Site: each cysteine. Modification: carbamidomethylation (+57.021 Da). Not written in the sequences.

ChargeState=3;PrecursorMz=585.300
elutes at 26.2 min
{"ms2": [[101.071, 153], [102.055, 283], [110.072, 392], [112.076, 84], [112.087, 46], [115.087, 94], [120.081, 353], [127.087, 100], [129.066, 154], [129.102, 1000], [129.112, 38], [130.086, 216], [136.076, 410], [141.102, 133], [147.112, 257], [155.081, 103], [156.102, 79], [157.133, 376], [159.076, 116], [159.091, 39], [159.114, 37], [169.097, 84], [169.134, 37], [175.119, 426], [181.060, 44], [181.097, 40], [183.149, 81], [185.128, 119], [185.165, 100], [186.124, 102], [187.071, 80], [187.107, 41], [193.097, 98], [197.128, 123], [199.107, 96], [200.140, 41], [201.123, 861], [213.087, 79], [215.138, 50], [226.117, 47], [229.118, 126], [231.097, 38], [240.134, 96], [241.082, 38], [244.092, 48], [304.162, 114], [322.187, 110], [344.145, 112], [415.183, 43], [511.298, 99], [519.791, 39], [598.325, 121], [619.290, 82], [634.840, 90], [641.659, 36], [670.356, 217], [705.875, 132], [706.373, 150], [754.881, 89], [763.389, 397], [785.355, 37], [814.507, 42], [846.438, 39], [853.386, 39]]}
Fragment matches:
ion	m/z
y1	175.12
y2	304.16
y8^2	519.79
y10^2	634.84
y11^2	670.36
y12^2	705.88
y13^2	763.39
b2	229.12
b3	344.15
b4	415.18
y13-17^2	754.88
a2	201.12
Imm-E	102.06
Imm-H	110.07
Imm-R-17	112.09
Imm-R	129.11
y12^2 isotope	706.37
Putative peptide: DIDAATEAKHRLEER
Conf.: 99%
PTMs: none | Formula: C72H120N24O27 | Intensity explained: 38% | Source protein: Oxysterol-binding protein-related protein 9 (OSBPL9, Q96SU4) | Location: 680-694 | Order not fixed by the main ion series: D1-I2, T6-E7, A8-E13

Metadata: Origin (species): Homo sapiens. Recorded for this sample: material: peripheral blood mononuclear cells; treatment: inflammatory stimulation plus dexamethasone; extract: cytoplasmic proteins. Protease used: trypsin. Fragmentation | HCD.